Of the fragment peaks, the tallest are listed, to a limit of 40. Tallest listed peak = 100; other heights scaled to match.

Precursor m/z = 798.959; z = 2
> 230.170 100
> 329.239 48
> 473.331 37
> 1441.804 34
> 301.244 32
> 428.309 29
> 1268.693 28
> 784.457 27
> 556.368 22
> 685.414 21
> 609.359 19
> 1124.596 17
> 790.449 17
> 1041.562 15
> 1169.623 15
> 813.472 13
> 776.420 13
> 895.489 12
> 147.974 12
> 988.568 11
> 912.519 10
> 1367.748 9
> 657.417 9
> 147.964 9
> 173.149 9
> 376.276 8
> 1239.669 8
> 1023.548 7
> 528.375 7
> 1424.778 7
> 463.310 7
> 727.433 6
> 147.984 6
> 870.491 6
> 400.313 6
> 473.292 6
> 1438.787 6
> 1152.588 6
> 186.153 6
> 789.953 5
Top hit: [+229.1629]-VVQEQGTH[+15.9949]PK[+229.1629]
Estimated confidence: 75%
Neutral mass: 1595.903 Da
What each peak is:
> 230.170 100 (intact tag)
> 329.239 48 (b1)
> 473.331 37 (y2)
> 1441.804 34 (n/a)
> 301.244 32 (a1)
> 428.309 29 (b2)
> 1268.693 28 (y9)
> 784.457 27 (y5)
> 556.368 22 (b3)
> 685.414 21 (b4)
> 609.359 19 (y3-NH3)
> 1124.596 17 (b8)
> 790.449 17 (precursor-NH3 2+)
> 1041.562 15 (y7)
> 1169.623 15 (y8)
> 813.472 13 (b5)
> 776.420 13 (n/a)
> 895.489 12 (y6-NH3)
> 147.974 12 (n/a)
> 988.568 11 (n/a)
> 912.519 10 (y6)
> 1367.748 9 (n/a)
> 657.417 9 (a4)
> 147.964 9 (n/a)
> 173.149 9 (n/a)
> 376.276 8 (y1)
> 1239.669 8 (n/a)
> 1023.548 7 (y7-H2O)
> 528.375 7 (a3)
> 1424.778 7 (n/a)
> 463.310 7 (n/a)
> 727.433 6 (y4)
> 147.984 6 (n/a)
> 870.491 6 (b6)
> 400.313 6 (a2)
> 473.292 6 (n/a)
> 1438.787 6 (n/a)
> 1152.588 6 (y8-NH3)
> 186.153 6 (n/a)
> 789.953 5 (precursor-H2O 2+)

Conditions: Species: Canis lupus familiaris. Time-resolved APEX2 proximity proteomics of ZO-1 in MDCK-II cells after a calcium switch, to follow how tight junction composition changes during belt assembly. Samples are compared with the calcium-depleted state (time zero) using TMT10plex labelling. The peptides result from digestion with trypsin. Acquired on Orbitrap Fusion Lumos.